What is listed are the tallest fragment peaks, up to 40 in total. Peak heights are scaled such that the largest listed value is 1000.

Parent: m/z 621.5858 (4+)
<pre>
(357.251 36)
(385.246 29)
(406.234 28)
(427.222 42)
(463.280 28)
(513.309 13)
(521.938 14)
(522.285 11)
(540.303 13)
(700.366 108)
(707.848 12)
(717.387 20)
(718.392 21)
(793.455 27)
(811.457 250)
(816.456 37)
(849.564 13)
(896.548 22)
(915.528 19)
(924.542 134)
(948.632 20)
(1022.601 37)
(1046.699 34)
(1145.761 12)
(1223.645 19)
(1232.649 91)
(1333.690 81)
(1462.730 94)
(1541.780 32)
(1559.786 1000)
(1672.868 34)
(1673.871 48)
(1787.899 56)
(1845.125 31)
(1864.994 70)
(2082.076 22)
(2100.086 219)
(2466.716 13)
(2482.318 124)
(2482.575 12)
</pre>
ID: LTGIPK[hydroxyisobutyryl]DLPETLNELHLDHNK
How sure: tentative, 40%
Also possible: none
Observed mass: 2482.314 Da
Ions assigned: a4+ at 357.251, b4+ at 385.246, b7++ at 406.234, internal-PK[hydroxyisobutyryl]D at 427.222, internal-IPK[hydroxyisobutyryl]D at 540.303, y17+++ at 700.366, b7-H2O+ at 793.455, b7+ at 811.457, a8+ at 896.548, b8+ at 924.542, y10+ at 1232.649, y11+ at 1333.690, y12+ at 1462.730, y13-H2O+ at 1541.780, y13+ at 1559.786, y14+ at 1672.868, y14+ iso1 at 1673.871, y15+ at 1787.899, y17-NH3+ at 2082.076

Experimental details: The sample was taken from Mus musculus. Proteins were proteolysed with trypsin. The mass spectrometer was timsTOF Pro. Note that fragments of known charge are reported as if singly charged.